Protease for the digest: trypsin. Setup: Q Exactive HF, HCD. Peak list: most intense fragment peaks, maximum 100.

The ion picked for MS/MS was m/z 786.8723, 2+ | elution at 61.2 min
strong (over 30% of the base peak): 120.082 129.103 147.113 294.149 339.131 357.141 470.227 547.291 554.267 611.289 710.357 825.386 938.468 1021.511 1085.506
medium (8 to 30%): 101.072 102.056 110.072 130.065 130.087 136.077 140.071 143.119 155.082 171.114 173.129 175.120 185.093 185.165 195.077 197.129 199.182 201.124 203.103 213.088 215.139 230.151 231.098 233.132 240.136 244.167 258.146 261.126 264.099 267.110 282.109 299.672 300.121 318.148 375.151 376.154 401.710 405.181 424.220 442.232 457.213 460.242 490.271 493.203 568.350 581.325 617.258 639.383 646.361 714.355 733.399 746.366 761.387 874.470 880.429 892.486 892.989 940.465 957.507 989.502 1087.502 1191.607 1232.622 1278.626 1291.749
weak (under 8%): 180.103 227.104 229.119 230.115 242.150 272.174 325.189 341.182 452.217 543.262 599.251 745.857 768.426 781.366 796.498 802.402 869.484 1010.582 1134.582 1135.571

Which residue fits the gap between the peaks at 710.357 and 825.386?
gap=115.029; residue=aspartate (D); residue mass=115.027

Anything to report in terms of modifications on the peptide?
Yes. To report: oxidation on M6 and oxidation on M13.

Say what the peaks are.
a1 at 102.056, y1-H2O at 129.103, y1-NH3 at 130.087, imm(Y) at 136.077, y1 at 147.113, a2 at 203.103, b2-H2O at 213.088, y2-CH4SO at 230.151, b2 at 231.098, internal SGL-H2O at 240.136, internal SGL at 258.146, y2 at 294.149, b3-H2O at 300.121, internal GLM(ox) at 318.148, b4-H2O at 357.141, b4 at 375.151, internal M(ox)LD at 376.154, internal SGLM(ox) at 405.181, y3 at 457.213, b5-H2O at 470.227, y4-CH4SO at 490.271, y9^2 at 543.262, y5-CH4SO at 547.291, y4 at 554.267, y5 at 611.289, b6-H2O at 617.258, y6-CH4SO at 646.361, y6 at 710.357, y7-CH4SO at 761.387, y7 at 825.386, y8-CH4SO at 874.470, y8 at 938.468, y9-CH4SO at 1021.511, y9 at 1085.506, y11-CH4SO at 1191.607

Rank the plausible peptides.
ETSGLM(ox)LDVGPYM(ox)K - secure, 99%